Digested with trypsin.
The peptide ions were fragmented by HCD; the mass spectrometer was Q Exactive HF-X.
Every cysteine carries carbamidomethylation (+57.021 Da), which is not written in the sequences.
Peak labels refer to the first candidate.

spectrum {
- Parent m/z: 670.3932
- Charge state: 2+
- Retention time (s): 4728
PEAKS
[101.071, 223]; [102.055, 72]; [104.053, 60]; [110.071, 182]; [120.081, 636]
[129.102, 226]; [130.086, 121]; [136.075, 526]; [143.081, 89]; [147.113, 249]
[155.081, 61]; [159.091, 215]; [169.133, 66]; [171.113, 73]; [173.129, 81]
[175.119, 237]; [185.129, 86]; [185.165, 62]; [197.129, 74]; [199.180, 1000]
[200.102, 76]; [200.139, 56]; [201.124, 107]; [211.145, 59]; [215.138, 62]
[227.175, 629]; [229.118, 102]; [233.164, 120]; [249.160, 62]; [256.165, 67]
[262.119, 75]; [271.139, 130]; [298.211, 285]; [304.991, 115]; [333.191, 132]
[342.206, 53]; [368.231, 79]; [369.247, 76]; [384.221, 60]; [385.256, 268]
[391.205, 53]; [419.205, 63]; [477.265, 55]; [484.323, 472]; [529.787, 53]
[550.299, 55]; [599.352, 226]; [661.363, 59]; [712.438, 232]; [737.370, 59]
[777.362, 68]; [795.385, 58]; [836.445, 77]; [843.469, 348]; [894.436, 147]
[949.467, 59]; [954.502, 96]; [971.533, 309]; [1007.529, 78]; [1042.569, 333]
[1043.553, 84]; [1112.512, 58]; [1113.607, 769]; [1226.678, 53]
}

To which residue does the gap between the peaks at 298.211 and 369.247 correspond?
For a gap of 71.036, the match is alanine (A), with residue mass 71.037.

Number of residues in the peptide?
The peptide has 12 residues.

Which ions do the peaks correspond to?
175.119 y1, 385.256 y3, 484.323 y4, 599.352 y5, 712.438 y6, 843.469 y7, 971.533 y8, 1042.569 y9, 1113.607 y10, 1226.678 y11, 227.175 b2, 298.211 b3, 369.247 b4, 368.231 y3-NH3, 954.502 y8-NH3, 477.265 y8-H2O++, 199.180 a2, 143.081 int. AA, 169.133 int. VP-CO, 185.129 int. IA, 197.129 int. VP, 200.102 int. AQ, 201.124 int. LD-CO, 211.145 int. PI, 229.118 int. LD, 256.165 int. IAA, 271.139 int. AAQ, 384.221 int. IAAQ, 101.071 immonium Q, 104.053 immonium M

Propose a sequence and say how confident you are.
LIAAQMLDVPIR (secure)

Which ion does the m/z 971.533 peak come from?
For m/z 971.533, the assignment is y8: the last 8 residues (QMLDVPIR), charge 1+.

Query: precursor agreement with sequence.
Referenced to the computed m/z of 670.3919, the error is +1.9 ppm.

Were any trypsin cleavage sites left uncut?
Zero.

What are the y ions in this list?
y1, y3, y4, y5, y6, y7, y8, y9, y10 and y11.